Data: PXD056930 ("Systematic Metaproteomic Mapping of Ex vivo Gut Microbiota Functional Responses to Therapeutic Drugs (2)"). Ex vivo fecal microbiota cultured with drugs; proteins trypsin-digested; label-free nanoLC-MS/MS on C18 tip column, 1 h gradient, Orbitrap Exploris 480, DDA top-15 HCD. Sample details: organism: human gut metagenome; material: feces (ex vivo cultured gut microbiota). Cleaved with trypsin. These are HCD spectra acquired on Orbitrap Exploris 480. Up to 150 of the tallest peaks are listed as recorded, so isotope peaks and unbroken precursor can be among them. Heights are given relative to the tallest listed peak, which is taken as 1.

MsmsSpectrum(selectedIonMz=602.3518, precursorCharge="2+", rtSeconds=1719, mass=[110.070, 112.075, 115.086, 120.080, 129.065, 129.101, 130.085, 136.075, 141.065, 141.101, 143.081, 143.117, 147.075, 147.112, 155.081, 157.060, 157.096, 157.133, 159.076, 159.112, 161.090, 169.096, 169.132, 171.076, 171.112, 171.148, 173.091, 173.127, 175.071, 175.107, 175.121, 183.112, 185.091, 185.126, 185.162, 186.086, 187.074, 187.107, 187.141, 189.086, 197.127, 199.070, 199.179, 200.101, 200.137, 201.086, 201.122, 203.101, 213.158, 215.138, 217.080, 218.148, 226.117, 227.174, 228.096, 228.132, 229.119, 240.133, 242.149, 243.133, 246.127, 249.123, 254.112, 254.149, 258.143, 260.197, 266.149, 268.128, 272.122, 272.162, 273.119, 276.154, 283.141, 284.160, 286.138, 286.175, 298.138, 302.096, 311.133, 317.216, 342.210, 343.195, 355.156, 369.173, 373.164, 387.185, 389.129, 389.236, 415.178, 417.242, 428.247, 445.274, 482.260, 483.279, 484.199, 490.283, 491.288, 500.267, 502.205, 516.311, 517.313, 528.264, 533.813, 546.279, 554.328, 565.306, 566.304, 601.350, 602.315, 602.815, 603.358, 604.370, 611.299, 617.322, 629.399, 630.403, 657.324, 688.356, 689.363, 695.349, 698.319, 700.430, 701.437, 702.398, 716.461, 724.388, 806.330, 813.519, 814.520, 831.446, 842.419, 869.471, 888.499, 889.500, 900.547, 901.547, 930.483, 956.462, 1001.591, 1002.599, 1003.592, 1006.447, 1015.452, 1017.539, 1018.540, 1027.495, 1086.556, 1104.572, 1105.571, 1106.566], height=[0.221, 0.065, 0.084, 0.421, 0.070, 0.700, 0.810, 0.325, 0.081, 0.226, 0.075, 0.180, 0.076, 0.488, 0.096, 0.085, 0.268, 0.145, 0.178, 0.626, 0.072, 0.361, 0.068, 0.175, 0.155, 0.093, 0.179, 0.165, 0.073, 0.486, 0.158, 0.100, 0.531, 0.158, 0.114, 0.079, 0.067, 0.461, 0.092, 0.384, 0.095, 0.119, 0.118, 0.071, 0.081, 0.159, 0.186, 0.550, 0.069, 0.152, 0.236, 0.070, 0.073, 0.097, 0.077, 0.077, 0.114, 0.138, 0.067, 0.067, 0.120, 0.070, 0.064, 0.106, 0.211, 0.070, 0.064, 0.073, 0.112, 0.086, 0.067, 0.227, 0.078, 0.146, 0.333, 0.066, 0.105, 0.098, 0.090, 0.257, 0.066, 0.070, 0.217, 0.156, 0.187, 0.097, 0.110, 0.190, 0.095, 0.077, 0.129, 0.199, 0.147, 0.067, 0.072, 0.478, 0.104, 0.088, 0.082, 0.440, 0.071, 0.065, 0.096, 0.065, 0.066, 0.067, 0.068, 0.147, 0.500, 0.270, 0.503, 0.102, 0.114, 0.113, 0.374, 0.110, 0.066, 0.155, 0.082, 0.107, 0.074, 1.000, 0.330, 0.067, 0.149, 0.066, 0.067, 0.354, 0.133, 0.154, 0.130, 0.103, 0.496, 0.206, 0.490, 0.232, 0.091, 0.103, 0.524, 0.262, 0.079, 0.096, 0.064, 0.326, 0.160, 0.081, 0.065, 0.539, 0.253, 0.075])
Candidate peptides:
1. TTTSIALAQGLK, 0.99
Chemical formula: C52H94N14O18; Theoretical neutral mass: 1202.6871 Da; Precursor error: +1.7 ppm; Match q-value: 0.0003
Fragment annotation: y1-H2O 129.101, y1-NH3 130.085, y1 147.112, a2 175.107, b2-H2O 185.091, b2 203.101, y2 260.197, a3 276.154, b3-H2O 286.138, y3 317.216, y7-NH3++ 342.210, y4-NH3 428.247, y4 445.274, y5 516.311, y5 13C 517.313, y6 629.399, y6 13C 630.403, y7 700.430, y7 13C 701.437, y8 813.519, y8 13C 814.520, b9-H2O 869.471, y9 900.547, y9 13C 901.547, y10 1001.591, y10 13C 1002.599